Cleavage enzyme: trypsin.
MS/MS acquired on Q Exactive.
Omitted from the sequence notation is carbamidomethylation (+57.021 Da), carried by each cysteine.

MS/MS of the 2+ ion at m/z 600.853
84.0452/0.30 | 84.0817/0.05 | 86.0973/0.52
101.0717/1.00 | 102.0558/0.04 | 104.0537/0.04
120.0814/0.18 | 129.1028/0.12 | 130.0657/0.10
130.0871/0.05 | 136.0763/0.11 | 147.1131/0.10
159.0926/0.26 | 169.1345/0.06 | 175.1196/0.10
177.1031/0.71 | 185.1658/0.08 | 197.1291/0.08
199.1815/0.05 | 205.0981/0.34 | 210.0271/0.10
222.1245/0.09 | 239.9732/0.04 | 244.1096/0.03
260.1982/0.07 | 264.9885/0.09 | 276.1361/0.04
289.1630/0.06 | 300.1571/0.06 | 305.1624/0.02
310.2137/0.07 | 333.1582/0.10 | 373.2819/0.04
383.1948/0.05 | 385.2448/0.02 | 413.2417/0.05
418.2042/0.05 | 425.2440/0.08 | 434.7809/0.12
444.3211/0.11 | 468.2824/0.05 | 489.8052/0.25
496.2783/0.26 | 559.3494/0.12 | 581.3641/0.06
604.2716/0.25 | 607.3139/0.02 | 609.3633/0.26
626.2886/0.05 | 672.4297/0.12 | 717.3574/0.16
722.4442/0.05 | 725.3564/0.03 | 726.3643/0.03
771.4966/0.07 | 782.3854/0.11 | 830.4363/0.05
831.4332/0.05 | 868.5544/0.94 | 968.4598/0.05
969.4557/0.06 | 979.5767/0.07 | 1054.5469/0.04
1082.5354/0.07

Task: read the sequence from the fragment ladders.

Given a precursor m/z of 600.853 and a charge of 2+, the neutral mass equals 1199.691 Da.

y series, reading in from the C-terminus, initial value water plus a proton (19.018):
y1 147.1131: +128.0953 = K
y2 260.1982: +113.0851 = L/I
y3 373.2819: +113.0837 = L/I
y4 444.3211: +71.0392 = A
y5 559.3494: +115.0283 = D
y6 672.4297: +113.0803 = L/I
y7 771.4966: +99.0669 = V
y8 868.5544: +97.0578 = P
The last y ion falls 332.14 short of MH+, which corresponds to residues not identified by this step

b ladder (N-terminus first), start = proton (1.007):
b2 205.0981: +204.0908 = possibly F + G (order not shown)
b3 333.1582: +128.0601 = Q

These singly charged ions give only part of the sequence: [204.0908 Da]QPVLDALLK. L stands for leucine or isoleucine, which have the same mass.

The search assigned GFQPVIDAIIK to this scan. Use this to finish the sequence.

204.0908 = GF (calculated 204.090)
The whole peptide comes to 1199.691 Da, against 1199.691 measured.

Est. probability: 99%
Peaks accounted for: 147.1131: y(1), 260.1982: y(2), 373.2819: y(3), 444.3211: y(4), 559.3494: y(5), 672.4297: y(6), 771.4966: y(7), 868.5544: y(8), 434.7809: y(8)++, 205.0981: b(2), 333.1582: b(3), 129.1028: y(1)-H2O, 130.0871: y(1)-NH3, 979.5767: y(9)-NH3, 489.8052: y(9)-H2O++, 177.1031: a(2), 305.1624: a(3), 169.1345: internal-PV-CO, 197.1291: internal-PV, 276.1361: internal-FQ, 300.1571: internal-IDA, 310.2137: internal-PVI, 413.2417: internal-IDAI, 425.2440: internal-PVID, 496.2783: internal-PVIDA, 609.3633: internal-PVIDAI, 84.0452: immonium Q-NH3, 84.0817: immonium K-NH3, 86.0973: immonium L/I, 101.0717: immonium Q, 120.0814: immonium F
Another precursor seems to contribute: DREPGAVGWLIGEENR (3+), giving 175.1196: y(1), 289.1630: y(2), 418.2042: y(3), 604.2716: y(5), 626.2886: b(6), 717.3574: y(6), 725.3564: b(7), 782.3854: b(8), 830.4363: y(7), 968.4598: b(9)